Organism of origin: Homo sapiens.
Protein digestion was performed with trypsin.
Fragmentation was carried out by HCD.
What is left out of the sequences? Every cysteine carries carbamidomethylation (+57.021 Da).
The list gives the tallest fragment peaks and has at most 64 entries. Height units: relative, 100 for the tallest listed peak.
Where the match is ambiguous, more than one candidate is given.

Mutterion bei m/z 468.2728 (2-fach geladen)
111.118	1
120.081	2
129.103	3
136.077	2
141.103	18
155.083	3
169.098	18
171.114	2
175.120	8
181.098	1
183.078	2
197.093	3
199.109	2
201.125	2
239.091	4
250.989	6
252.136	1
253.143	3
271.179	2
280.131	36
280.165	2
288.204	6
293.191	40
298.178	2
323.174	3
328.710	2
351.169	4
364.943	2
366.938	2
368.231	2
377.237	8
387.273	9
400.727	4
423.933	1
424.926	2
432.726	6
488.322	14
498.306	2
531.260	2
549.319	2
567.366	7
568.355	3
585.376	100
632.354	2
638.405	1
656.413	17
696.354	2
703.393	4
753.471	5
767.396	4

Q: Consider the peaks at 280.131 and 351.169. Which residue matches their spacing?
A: Spacing 71.038 -> alanine (A), residue mass 71.037.

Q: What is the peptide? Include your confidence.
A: [Gln->pyro-Glu]-QAPAPTVIR
Match probability: 0.99

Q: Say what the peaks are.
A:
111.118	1 none
120.081	2 none
129.103	3 none
136.077	2 none
141.103	18 int. AP-CO
155.083	3 a2
169.098	18 int. AP
171.114	2 int. PT-CO
175.120	8 y1
181.098	1 int. PT-H2O
183.078	2 b2
197.093	3 none
199.109	2 int. PT
201.125	2 int. TV
239.091	4 none
250.989	6 none
252.136	1 a3
253.143	3 none
271.179	2 y2-NH3
280.131	36 b3
280.165	2 int. PTV-H2O
288.204	6 y2
293.191	40 y5++
298.178	2 int. PTV
323.174	3 a4
328.710	2 y6++
351.169	4 b4
364.943	2 none
366.938	2 none
368.231	2 y7-H2O++
377.237	8 y7++
387.273	9 y3
400.727	4 none
423.933	1 none
424.926	2 none
432.726	6 none
488.322	14 y4
498.306	2 none
531.260	2 b6-H2O
549.319	2 none
567.366	7 y5-H2O
568.355	3 none
585.376	100 y5
632.354	2 none
638.405	1 y6-H2O
656.413	17 y6
696.354	2 none
703.393	4 none
753.471	5 y7
767.396	4 none

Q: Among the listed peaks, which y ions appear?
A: y1, y2, y3, y4, y5, y6 and y7.